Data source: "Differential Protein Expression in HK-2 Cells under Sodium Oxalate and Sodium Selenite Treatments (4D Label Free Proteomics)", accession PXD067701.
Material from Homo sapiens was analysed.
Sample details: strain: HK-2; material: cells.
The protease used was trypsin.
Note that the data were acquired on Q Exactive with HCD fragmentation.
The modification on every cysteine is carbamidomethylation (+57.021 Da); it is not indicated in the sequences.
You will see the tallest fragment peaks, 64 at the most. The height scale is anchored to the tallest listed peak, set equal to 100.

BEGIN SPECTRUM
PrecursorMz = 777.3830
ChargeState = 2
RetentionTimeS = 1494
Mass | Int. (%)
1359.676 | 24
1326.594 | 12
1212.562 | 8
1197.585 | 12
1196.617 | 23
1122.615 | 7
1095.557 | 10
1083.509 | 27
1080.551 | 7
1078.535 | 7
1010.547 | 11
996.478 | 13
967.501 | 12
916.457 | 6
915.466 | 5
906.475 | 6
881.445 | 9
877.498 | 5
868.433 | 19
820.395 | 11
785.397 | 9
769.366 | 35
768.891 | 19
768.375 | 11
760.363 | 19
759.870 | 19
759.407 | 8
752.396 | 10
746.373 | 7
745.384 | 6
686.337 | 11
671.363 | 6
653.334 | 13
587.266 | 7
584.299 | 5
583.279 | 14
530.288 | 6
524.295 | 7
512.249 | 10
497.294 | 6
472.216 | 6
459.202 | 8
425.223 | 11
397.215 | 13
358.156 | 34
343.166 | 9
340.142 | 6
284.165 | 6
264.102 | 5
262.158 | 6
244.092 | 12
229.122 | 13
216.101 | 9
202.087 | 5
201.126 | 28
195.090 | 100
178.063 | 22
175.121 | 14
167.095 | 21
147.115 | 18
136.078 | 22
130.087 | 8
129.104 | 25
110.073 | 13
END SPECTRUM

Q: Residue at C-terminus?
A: K (lysine).

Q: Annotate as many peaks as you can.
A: 147.115 = y1 +K; 397.215 = y3 +SY; 512.249 = y4 +D; 583.279 = y5 +A; 769.366 = y6 +W; 868.433 = y7 +V; 967.501 = y8 +V; 1095.557 = y9 +Q; 1196.617 = y10 +T; 1359.676 = y11 +Y; 195.090 = b2 +GH; 358.156 = b3 +Y; 459.202 = b4 +T; 587.266 = b5 +Q; 686.337 = b6 +V; 785.397 = b7 +V; 129.104 = y1-H2O; 130.087 = y1-NH3; 1078.535 = y9-NH3; 340.142 = b3-H2O; 167.095 = a2; 768.375 = parent-H2O^2+; 110.073 = Imm-H; 136.078 = Imm-Y

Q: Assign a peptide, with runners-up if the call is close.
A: GHYTQVVWADSYK, secure

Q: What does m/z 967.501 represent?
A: m/z 967.501, ion y8, the last 8 residues (VVWADSYK), charge 1+.

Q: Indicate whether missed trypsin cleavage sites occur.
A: There are none.